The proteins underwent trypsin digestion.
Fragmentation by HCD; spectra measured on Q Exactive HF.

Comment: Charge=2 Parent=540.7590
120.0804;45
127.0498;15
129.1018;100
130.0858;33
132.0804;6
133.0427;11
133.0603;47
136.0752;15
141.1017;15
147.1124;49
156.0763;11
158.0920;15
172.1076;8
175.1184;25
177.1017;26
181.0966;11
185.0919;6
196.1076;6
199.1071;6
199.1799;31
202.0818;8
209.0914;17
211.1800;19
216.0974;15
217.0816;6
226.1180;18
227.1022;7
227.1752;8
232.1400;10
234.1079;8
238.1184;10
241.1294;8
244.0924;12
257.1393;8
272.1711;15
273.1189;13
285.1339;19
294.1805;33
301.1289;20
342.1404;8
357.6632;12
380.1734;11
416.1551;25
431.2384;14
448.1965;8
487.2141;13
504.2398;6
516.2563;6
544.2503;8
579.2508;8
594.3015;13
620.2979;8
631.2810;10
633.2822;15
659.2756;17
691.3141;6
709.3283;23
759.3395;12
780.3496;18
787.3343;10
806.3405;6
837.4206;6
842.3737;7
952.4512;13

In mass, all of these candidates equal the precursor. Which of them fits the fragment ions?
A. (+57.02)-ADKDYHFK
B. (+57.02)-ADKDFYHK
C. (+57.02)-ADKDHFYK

(A)

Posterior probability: 90%
Marked peaks:
  129.1018 y1-H2O
  147.1124 y1
  120.0804 imm(F)
  294.1805 y2
  130.0858 y1-NH3
  416.1551 int DYH
  709.3283 y5
  136.0752 imm(Y)
  216.0974 a2
  431.2384 y3
  487.2141 b4
  594.3015 y4
  952.4512 y7
  244.0924 b2
  759.3395 a6
  787.3343 b6
  448.1965 int YHF
  544.2503 int KDYH
  837.4206 y6
  691.3141 y5-H2O